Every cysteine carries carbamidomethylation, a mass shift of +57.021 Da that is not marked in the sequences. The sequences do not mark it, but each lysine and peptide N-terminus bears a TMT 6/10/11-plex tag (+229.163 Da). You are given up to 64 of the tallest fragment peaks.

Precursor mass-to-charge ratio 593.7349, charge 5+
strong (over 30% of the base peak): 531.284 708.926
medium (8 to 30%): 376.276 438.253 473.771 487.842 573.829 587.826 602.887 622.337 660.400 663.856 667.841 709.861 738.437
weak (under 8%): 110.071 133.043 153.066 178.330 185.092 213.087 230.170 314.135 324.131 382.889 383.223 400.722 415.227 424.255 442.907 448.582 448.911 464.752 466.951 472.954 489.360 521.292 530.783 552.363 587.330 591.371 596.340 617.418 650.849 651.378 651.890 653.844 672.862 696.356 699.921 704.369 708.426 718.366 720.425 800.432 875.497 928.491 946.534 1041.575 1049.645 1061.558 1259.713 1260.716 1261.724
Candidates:
- LFTFHADICTLPDTEKQIK, 99%
Theoretical neutral mass: 2963.6399 Da
Precursor mass error: -0.6 ppm
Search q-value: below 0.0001
Protein's organism: Bos taurus
Observed mass: 2963.638 Da
Assignments:
* 376.276 = y1+ +K
* 489.360 = y2+ +I
* 617.418 = y3+ +Q
* 487.842 = y4++ +K
* 552.363 = y5++ +E
* 602.887 = y6++ +T
* 660.400 = y7++ +D
* 708.926 = y8++ +P
* 472.954 = y8+++
* 591.371 = b3+ +LFT
* 738.437 = b4+ +F
* 875.497 = b5+ +H
* 438.253 = b5++
* 946.534 = b6+ +A
* 473.771 = b6++
* 1061.558 = b7+ +D
* 531.284 = b7++
* 587.826 = b8++ +I
* 667.841 = b9++ +C
* 718.366 = b10++ +T
* 651.890 = y7-NH3++
* 699.921 = y8-H2O++
* 720.425 = b4-H2O+
* 185.092 = internal PD-CO
* 213.087 = internal PD
* 314.135 = internal PDT
* 324.131 = internal HAD
* 800.432 = internal PDTEK
* 928.491 = internal PDTEKQ
* 110.071 = imm. H
* 133.043 = imm. C(cam)
* 230.170 = cleaved tag

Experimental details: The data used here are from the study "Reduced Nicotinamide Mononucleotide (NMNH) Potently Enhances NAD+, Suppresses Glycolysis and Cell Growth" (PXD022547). Organism(s): Homo sapiens. The sample: material: cultured cells. Protease for the digest: trypsin. Data were collected with HCD fragmentation on Orbitrap Fusion Lumos.